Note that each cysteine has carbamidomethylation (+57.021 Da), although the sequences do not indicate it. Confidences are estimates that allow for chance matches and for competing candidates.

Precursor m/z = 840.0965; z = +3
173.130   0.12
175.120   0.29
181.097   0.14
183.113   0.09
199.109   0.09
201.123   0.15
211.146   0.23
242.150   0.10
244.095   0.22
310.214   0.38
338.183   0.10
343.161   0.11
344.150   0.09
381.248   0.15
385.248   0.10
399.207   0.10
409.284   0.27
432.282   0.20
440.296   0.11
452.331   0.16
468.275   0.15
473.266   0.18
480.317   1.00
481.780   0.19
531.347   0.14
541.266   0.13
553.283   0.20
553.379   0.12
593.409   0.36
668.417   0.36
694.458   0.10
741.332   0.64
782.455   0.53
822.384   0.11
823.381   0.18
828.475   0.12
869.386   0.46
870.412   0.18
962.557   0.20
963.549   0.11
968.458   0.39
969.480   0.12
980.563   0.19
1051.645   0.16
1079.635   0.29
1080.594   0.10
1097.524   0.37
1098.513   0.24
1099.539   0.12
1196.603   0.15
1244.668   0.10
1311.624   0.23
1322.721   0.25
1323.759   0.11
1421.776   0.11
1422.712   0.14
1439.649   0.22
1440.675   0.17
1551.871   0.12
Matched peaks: 175.120 = y1 +R, 338.183 = y2 +Y, 553.283 = y4 +SQ, 741.332 = y6 +GM, 869.386 = y7 +Q, 968.458 = y8 +V, 1097.524 = y9 +E, 1311.624 = y11 +DV, 1439.649 = y12 +Q, 440.296 = b4, 553.379 = b5 +L, 668.417 = b6 +D, 782.455 = b7 +N, 980.563 = b9 +PT, 1079.635 = b10 +V, 1322.721 = b12 +QD, 1421.776 = b13 +V, 962.557 = b9-18, 481.780 = b9-18(2+), 173.130 = int(TV-28), 181.097 = int(PT-18), 183.113 = int(TV-18), 199.109 = int(PT), 201.123 = int(TV), 244.095 = int(QD), 343.161 = int(LDN), 541.266 = int(PTVQD)
Matches:
1. RAVLLDNPTVQDVEVQGMSQYR (secure, 99%)
Mods: none
Monoisotopic mass: 2517.2646 Da
Error: +1.2 ppm
Share of listed intensity explained: 51%
Backbone bonds with an ion: 15 of 21
Protein match: DUF1439 domain-containing protein (Rmet_5923, Q1LAP4)
Observed mass: 2517.268 Da

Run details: The sample under study is from Cupriavidus metallidurans CH34. Sample details: medium: Tris-buffered mineral salt medium with sodium gluconate. Cleavage enzyme: trypsin. Instrument: Orbitrap Exploris 480 (fragmentation by HCD).